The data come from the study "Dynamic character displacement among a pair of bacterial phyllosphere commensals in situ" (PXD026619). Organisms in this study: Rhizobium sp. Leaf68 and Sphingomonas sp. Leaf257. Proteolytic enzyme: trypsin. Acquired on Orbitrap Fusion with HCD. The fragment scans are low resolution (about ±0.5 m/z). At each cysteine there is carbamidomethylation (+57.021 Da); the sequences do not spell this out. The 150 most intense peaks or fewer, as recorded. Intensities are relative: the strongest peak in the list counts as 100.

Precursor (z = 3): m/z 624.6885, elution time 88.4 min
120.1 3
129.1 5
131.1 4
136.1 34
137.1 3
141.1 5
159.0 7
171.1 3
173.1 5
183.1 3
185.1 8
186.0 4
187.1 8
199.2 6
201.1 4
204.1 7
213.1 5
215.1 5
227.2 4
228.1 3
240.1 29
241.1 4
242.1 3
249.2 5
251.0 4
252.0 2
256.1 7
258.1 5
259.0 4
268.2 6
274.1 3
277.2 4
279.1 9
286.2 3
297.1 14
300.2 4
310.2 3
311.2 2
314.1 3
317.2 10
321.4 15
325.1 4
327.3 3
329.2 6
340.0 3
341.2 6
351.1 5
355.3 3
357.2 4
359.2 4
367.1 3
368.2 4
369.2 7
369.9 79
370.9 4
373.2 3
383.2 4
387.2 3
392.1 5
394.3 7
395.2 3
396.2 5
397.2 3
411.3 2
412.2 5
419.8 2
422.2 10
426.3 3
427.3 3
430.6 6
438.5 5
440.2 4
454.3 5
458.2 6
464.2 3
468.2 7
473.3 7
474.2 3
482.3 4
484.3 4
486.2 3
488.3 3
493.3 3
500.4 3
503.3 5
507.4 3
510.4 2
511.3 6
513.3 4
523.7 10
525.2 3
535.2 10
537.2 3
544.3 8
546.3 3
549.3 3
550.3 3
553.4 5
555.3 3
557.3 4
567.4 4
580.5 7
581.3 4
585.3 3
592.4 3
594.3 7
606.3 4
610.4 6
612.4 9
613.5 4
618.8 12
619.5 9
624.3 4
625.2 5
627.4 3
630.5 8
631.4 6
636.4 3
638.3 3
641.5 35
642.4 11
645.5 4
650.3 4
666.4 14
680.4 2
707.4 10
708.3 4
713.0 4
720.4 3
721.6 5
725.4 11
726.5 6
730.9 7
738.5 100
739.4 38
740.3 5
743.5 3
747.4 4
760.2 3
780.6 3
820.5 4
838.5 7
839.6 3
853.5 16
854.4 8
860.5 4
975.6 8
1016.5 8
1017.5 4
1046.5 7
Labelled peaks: a_2 131.1; Imm-Y 136.1; b_3-H2O 240.1; y_3 317.2; y_7^2+ 321.4; y_8^2+ 369.9; b_5 458.2; y_5 473.3; y_5 isotope 474.2; y_6 544.3; b_7-H2O 612.4; b_7-H2O isotope 613.5; precursor-H2O^3+ 618.8; y_7 641.5; y_7 isotope 642.4; b_8-H2O 725.4; b_8-H2O isotope 726.5; y_8 738.5; y_8 isotope 739.4; b_8 743.5; y_9 853.5; y_9 isotope 854.4; y_10 1016.5; y_10 isotope 1017.5
Hits:
* GTVVTATILYDPPAGVIGK | 99%
PTMs: none | Molecular formula: C86H142N20O26 | Calculated monoisotopic mass: 1871.0404 Da | Precursor error: +1.7 ppm | Share of listed intensity explained: 44% | Bonds covered: 9 of 18 | Source protein: SRPBCC family protein (N4G62_01640, A0ABU5LLC8) | Residues: 133-151 | Measured neutral mass: 1871.044 Da